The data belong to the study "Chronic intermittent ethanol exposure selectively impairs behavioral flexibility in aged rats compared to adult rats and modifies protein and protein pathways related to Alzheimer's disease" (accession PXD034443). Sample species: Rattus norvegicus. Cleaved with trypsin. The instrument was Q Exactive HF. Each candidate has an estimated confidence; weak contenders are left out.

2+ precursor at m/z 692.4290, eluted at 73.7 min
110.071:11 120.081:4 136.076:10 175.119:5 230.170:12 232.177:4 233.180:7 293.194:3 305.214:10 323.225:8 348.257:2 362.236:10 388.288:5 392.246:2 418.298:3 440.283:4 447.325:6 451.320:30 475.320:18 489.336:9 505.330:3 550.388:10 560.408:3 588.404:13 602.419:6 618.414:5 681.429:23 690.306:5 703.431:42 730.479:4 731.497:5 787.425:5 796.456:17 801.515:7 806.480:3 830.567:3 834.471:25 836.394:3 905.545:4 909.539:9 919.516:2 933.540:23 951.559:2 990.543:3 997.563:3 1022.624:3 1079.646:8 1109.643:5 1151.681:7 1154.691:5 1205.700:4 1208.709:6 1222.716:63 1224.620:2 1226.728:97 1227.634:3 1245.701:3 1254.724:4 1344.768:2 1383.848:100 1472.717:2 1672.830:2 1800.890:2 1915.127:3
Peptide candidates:
1. (+304.21)-GLIDMVK(+304.21) | 99%
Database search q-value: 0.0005
Source protein: P-type phospholipid transporter (Abca1, A0A8I5ZLK5)
Location: 1820-1826
Protein's organism: Rattus norvegicus
Observed mass: 1382.843 Da
Stretches of unproven order: none
Peaks accounted for: 451.320 is y1, 550.388 is y2, 681.429 is y3, 796.456 is y4, 909.539 is y5, 1022.624 is y6, 362.236 is b1, 475.320 is b2, 588.404 is b3, 703.431 is b4, 834.471 is b5, 933.540 is b6, 447.325 is a2, 560.408 is a3, 806.480 is a5, 905.545 is a6, 1383.848 is p, 305.214 is tag ion